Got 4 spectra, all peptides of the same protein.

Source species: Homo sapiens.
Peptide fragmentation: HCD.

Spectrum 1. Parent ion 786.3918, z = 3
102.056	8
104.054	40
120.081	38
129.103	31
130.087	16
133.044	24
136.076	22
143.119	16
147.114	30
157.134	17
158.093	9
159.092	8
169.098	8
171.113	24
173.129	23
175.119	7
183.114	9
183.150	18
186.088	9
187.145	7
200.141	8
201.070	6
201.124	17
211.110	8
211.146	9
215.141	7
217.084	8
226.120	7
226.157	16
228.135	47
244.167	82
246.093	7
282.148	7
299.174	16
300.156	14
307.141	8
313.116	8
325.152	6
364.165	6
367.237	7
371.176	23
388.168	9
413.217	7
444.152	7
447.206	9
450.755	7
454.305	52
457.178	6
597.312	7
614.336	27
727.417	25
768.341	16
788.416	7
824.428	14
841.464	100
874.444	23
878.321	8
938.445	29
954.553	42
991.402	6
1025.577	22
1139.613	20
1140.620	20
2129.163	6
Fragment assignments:
841.464	y7
244.167	y2
454.305	y4
228.135	internal LN
954.553	y8
104.054	imm. M
129.103	y1-H2O
147.114	y1
614.336	y5
727.417	y6
133.044	imm. C(cam)
371.176	internal LC(+57.02)P
1025.577	y9
1140.620	y10 M+1
1139.613	y10
183.150	internal PL-CO
226.157	y2-H2O
130.087	y1-NH3
299.174	internal LNA
824.428	y7-NH3
388.168	internal NLC(+57.02)
211.146	internal PL
186.088	internal NA
158.093	internal NA-CO
878.321	b9
200.141	internal LN-CO
217.084	internal SE
102.056	imm. E
597.312	y5-NH3
246.093	b3
215.141	internal TL
413.217	internal NLNA
444.152	b5-H2O
187.145	internal TL-CO
991.402	b10
Top candidate: GGMSEEDATLNLNAINLC(+57.02)PLPK
Probability correct: 99%

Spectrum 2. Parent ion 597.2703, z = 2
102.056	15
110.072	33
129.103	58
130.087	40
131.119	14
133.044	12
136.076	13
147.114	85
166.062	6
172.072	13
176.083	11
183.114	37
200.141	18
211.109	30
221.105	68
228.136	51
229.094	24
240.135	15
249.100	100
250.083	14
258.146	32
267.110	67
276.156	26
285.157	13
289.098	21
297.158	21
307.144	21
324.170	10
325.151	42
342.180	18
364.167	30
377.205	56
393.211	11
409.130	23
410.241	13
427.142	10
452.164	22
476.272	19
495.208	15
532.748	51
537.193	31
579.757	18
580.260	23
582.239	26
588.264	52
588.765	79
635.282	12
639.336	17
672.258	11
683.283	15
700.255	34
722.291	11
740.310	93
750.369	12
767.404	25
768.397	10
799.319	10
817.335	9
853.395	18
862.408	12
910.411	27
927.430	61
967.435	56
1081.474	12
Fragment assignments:
249.100	b2-H2O
147.114	y1
267.110	b2
927.430	y7
129.103	y1-H2O
377.205	y3
588.264	parent-H2O^2
532.748	y8^2
130.087	y1-NH3
700.255	b5-H2O
110.072	imm. H
258.146	y2-H2O
537.193	b4-H2O
910.411	y7-NH3
276.156	y2
767.404	y6
409.130	b3-H2O
452.164	internal C(+57.02)QY
289.098	internal C(+57.02)Q
476.272	y4
639.336	y5
102.056	a1
136.076	imm. Y
750.369	y6-NH3
133.044	imm. C(cam)
427.142	b3
799.319	b6-H2O
817.335	b6
Top candidate: EHC(+57.02)QYVTEK
Probability correct: 99%

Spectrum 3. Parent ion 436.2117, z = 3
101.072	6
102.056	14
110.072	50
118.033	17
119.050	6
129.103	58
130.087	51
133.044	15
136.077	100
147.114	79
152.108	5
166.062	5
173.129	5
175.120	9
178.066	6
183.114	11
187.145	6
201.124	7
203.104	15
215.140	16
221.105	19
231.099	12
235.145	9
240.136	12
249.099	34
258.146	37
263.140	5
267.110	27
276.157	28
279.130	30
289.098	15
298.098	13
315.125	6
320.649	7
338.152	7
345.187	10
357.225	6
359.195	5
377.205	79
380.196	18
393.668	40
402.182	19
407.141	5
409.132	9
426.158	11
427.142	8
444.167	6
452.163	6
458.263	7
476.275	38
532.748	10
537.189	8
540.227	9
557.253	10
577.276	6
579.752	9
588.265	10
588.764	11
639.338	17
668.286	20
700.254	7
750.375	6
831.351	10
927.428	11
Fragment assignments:
136.077	imm. Y
377.205	y3
147.114	y1
129.103	y1-H2O
130.087	y1-NH3
110.072	imm. H
476.275	y4
258.146	y2-H2O
249.099	internal EH-H2O
276.157	y2
267.110	internal EH
668.286	b5
380.196	b3
639.338	y5
215.140	a2
203.104	internal TE-CO
133.044	imm. C(cam)
289.098	internal C(+57.02)Q
102.056	imm. E
298.098	internal HC(+57.02)
231.099	internal TE
588.764	y9-H2O^2 M+1
426.158	internal HC(+57.02)Q
183.114	internal VT-H2O
927.428	y7
831.351	b6
532.748	y8^2
588.265	y9-H2O^2
409.132	internal EHC(+57.02)-H2O
540.227	b4
235.145	internal YV-CO
427.142	internal EHC(+57.02)
458.263	y4-H2O
201.124	internal VT
101.072	imm. Q
452.163	internal C(+57.02)QY
750.375	y6-NH3
359.195	y3-H2O
173.129	internal VT-CO
263.140	internal YV
Top candidate: LEHC(+57.02)QYVTEK
Probability correct: 99%

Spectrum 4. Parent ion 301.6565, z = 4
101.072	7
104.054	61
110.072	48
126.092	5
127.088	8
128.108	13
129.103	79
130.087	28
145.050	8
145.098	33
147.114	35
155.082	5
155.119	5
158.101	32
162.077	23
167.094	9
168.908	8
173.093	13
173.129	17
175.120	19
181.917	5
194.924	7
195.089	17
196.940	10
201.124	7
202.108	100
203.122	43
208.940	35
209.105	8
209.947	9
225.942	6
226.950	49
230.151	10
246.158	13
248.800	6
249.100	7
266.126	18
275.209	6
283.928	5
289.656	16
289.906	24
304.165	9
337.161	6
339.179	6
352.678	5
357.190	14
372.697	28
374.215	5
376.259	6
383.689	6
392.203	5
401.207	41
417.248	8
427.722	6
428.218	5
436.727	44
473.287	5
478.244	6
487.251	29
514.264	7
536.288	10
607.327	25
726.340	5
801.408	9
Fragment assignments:
129.103	y1-H2O
104.054	imm. M
110.072	imm. H
436.727	y8^2
203.122	a2
401.207	y7^2
147.114	y1
487.251	y9^2
130.087	y1-NH3
372.697	y6^2
607.327	y5
266.126	internal AGH
536.288	y4
304.165	y5^2
801.408	y7
248.800	y6^3
376.259	y3
478.244	y9-H2O^2
427.722	y8-H2O^2
275.209	y2
392.203	y7-H2O^2
126.092	y3^3
428.218	y8-NH3^2
Top candidate: MVTAGHAC(+57.02)TKK
Probability correct: 99%

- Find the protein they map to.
  Fructose-bisphosphate aldolase B (ALDOB, P05062).

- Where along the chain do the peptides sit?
  LEHCQYVTEK (199-208), EHCQYVTEK (200-208), MVTAGHACTKK (233-243), GGMSEEDATLNLNAINLCPLPK (273-294).

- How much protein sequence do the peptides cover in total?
  43 of 364 residues covered (12%).